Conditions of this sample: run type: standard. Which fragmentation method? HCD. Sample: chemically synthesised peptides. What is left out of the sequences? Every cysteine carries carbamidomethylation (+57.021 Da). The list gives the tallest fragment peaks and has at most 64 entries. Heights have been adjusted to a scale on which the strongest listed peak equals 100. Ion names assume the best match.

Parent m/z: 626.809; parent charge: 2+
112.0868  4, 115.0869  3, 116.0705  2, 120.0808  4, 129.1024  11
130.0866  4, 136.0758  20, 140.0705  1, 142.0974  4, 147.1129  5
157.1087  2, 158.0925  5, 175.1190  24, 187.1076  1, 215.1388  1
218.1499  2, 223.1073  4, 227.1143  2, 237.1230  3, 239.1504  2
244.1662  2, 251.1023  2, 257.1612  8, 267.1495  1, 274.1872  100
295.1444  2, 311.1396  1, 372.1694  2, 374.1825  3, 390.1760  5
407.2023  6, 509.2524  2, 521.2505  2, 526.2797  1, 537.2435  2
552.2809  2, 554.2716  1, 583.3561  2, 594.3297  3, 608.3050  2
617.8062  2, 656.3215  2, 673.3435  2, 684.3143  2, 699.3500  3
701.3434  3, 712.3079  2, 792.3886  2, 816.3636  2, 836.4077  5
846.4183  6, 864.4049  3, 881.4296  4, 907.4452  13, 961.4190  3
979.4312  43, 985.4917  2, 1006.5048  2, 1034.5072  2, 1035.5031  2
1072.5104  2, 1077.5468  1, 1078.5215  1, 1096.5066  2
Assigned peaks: 175.12 y1 +R, 274.19 y2 +V, 552.28 y4 +YD, 699.35 y5 +F, 846.42 y6 +F, 251.10 b2 +YS, 407.20 b3 +R, 554.27 b4 +F, 701.34 b5 +F, 864.40 b6 +Y, 979.43 b7 +D, 157.11 y1-H2O, 158.09 y1-NH3, 257.16 y2-NH3, 985.49 y7-NH3, 1072.51 y8-NH3, 390.18 b3-NH3, 537.24 b4-NH3, 684.31 b5-NH3, 961.42 b7-H2O, 223.11 a2, 526.28 a4, 673.34 a5, 836.41 a6, 617.81 p-H2O²⁺, 267.15 FF-CO internal, 295.14 FF internal, 311.14 FY internal, 112.09 imm. R-NH3, 120.08 imm. F, 136.08 imm. Y
Ranking:
#1 YSRFFYDVR, probability 0.99
PTMs: none | Formula: C60H81N15O15 | Theoretical neutral mass: 1251.6037 Da | Explained intensity: 74%